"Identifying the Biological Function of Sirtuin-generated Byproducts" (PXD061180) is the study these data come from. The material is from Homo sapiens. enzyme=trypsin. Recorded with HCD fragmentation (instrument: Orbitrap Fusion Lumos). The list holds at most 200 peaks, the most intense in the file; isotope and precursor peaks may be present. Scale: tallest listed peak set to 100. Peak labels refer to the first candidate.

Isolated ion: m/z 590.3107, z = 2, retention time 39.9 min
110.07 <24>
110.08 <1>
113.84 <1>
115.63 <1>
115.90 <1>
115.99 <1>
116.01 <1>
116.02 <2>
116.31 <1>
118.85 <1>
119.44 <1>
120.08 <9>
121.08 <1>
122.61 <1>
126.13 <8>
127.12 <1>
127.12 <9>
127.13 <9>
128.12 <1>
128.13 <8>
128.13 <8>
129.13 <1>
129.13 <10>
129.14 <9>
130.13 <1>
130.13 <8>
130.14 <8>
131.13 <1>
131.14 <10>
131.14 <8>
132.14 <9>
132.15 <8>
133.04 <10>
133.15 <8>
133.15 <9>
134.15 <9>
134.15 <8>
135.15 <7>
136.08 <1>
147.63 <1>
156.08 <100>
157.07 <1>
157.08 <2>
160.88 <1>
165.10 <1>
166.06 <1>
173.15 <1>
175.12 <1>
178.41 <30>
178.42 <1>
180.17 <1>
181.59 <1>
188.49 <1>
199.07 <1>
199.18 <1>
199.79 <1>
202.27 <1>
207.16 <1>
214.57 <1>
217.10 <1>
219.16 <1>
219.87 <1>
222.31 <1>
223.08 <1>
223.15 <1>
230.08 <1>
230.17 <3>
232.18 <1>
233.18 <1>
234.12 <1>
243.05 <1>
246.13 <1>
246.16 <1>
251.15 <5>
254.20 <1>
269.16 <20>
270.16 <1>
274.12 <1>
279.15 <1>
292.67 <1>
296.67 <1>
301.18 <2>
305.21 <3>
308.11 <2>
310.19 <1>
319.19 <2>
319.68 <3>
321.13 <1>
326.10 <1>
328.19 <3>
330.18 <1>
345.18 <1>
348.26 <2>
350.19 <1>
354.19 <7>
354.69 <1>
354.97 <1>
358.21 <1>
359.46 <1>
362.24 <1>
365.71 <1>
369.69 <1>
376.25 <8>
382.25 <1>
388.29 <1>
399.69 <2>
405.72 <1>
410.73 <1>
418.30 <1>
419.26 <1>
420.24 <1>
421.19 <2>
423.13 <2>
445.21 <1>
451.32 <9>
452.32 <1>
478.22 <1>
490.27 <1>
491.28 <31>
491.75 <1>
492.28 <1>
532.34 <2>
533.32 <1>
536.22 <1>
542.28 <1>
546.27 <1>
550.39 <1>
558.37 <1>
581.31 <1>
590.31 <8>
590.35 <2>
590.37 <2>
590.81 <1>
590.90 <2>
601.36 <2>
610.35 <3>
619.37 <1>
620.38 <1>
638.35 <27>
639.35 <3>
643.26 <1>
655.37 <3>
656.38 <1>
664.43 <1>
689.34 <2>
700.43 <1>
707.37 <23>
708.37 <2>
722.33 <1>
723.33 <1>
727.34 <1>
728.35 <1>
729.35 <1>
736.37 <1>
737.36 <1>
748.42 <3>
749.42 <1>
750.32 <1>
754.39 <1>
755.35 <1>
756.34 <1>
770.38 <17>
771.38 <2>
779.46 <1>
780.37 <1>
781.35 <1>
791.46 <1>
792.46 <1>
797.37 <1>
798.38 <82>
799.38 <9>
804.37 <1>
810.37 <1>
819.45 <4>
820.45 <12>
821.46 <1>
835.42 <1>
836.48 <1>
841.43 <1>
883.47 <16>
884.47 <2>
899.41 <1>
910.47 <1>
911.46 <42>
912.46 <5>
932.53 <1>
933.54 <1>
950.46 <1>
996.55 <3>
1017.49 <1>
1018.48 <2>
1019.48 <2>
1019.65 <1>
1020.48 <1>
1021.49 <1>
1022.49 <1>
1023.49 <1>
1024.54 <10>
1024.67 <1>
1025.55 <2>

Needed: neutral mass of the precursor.
1178.607 Da, where the mass equals 2 times (m/z − 1.00728).

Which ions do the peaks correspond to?
156.08 [y1 +H], 269.16 [y2 +I], 382.25 [y3 +I], 542.28 [y4 +C(cam)], 689.34 [y5 +F], 804.37 [y6 +D], 376.25 [b1 +(tmtpro)-A], 491.28 [b2 +D], 638.35 [b3 +F], 798.38 [b4 +C(cam)], 911.46 [b5 +I], 1024.54 [b6 +I], 251.15 [y2-H2O], 780.37 [b4-H2O], 348.26 [a1], 610.35 [a3], 770.38 [a4], 883.47 [a5], 996.55 [a6], 581.31 [precursor-H2O++], 590.31 [precursor++], 246.13 [int. C(cam)I-CO], 274.12 [int. C(cam)I], 308.11 [int. FC(cam)], 421.19 [int. FC(cam)I], 423.13 [int. DFC(cam)], 536.22 [int. DFC(cam)I], 110.07 [immonium H], 120.08 [immonium F], 133.04 [immonium C(cam)], 305.21 [intact tag], 126.13 [reporter], 127.12 [reporter], 127.12 [reporter], 127.13 [reporter], 128.12 [reporter], 128.13 [reporter], 128.13 [reporter], 129.13 [reporter], 129.13 [reporter], 129.14 [reporter], 130.13 [reporter], 130.13 [reporter], 130.14 [reporter], 131.13 [reporter], 131.14 [reporter], 131.14 [reporter], 132.14 [reporter], 132.15 [reporter], 133.15 [reporter], 133.15 [reporter], 134.15 [reporter], 134.15 [reporter], 135.15 [reporter], 121.08 [immonium F isotope], 157.08 [y1 isotope], 270.16 [y2 isotope], 492.28 [b2 isotope], 590.81 [precursor++ isotope], 639.35 [b3 isotope], 771.38 [a4 isotope], 799.38 [b4 isotope], 884.47 [a5 isotope], 912.46 [b5 isotope], 1025.55 [b6 isotope]

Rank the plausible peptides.
(tmtpro)-ADFC(cam)IIH (prob. 0.99)

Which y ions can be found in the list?
y1, y2, y3, y4, y5 and y6.

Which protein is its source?
Myosin-10 (MYH10, P35580), residues 573 to 579; the same sequence is also encoded elsewhere (other genes: 1).

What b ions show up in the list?
b1, b2, b3, b4, b5 and b6.

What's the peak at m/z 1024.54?
mz=1024.54; ion=b6; description=the first 6 residues (ADFCII), charge 1+